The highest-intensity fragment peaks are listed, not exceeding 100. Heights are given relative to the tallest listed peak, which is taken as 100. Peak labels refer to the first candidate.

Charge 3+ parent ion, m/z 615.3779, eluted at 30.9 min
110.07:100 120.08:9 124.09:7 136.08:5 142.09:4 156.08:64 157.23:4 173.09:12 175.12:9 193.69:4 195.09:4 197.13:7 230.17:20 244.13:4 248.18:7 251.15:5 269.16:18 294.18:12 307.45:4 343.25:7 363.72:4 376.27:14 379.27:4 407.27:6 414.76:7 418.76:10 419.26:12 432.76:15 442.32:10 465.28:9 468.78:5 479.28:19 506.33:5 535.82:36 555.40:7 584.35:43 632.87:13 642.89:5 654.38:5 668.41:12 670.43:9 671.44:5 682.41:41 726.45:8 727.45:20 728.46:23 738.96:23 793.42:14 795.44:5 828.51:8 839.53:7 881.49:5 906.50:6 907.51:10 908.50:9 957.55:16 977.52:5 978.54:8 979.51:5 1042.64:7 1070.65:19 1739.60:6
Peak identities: y1 = 156.08; y2 = 269.16; b5 = 828.51; b5^2+ = 414.76; b6 = 957.55; b6^2+ = 479.28; b7 = 1070.65; b7^2+ = 535.82; b8^2+ = 584.35; b9^2+ = 632.87; b10^2+ = 682.41; b11^2+ = 738.96; y2-18 = 251.15; a7 = 1042.64; internal PV = 197.13; internal PPV = 294.18; internal PPVLV = 506.33; imm H = 110.07; cleaved tag = 230.17
Candidate: (tmt)-RVTLEELPPVLVLH
Certainty: 99%
Competing matches: none
Mods: a TMT 6/10/11-plex tag on the N-terminus | Precursor mass error: -0.8 ppm | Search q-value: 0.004 | Source protein: Ubiquitin carboxyl-terminal hydrolase 10 (USP10, Q5ZJN4) | Location: 659-672 | Protein's organism: Gallus gallus | Observed mass: 1843.112 Da | Peptide ends: one end was not made by the enzyme | Order not shown by the fragments: R1-E5

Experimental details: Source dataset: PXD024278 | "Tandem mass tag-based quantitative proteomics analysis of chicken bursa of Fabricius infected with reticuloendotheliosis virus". Material from Gallus gallus was analysed. The sample: strain: specific-pathogen-free chicken; material: bursa of Fabricius; fraction: 8. Digested with trypsin. Recorded with HCD fragmentation (instrument: Q Exactive Plus).